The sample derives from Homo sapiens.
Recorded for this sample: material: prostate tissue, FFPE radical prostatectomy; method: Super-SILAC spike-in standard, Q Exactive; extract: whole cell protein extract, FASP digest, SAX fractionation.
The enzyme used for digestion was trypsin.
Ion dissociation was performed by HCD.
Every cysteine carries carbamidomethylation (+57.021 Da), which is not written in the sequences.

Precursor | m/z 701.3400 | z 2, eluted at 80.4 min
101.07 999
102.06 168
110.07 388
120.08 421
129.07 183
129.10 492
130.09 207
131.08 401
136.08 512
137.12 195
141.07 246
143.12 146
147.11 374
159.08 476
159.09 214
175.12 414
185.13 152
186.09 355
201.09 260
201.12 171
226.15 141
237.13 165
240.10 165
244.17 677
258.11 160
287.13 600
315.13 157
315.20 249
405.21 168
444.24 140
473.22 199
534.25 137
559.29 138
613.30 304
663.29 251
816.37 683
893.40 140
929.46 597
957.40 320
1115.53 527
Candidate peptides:
1. SAQWLDQEEAPK | 90%
Elemental formula: C61H92N16O22 | Calculated mass: 1400.6572 Da | Error: +5.9 ppm | Source protein: Histone-lysine N-methyltransferase SETMAR (SETMAR, Q53H47) | Protein's organism: Homo sapiens | Precursor neutral mass: 1400.665 Da | Stretches of unproven order: S1-A2, D6-E8
Fragment annotation: 147.11: y1 +K | 244.17: y2 +P | 315.20: y3 +A | 444.24: y4 +E | 816.37: y7 +DQE | 929.46: y8 +L | 1115.53: y9 +W | 159.08: b2 +SA | 287.13: b3 +Q | 473.22: b4 +W | 129.10: y1-H2O | 130.09: y1-NH3 | 226.15: y2-H2O | 613.30: y10-H2O++ | 141.07: b2-H2O | 131.08: a2 | 201.09: internal EA | 240.10: internal QE-H2O | 258.11: internal QE | 101.07: immonium Q | 102.06: immonium E | 159.09: immonium W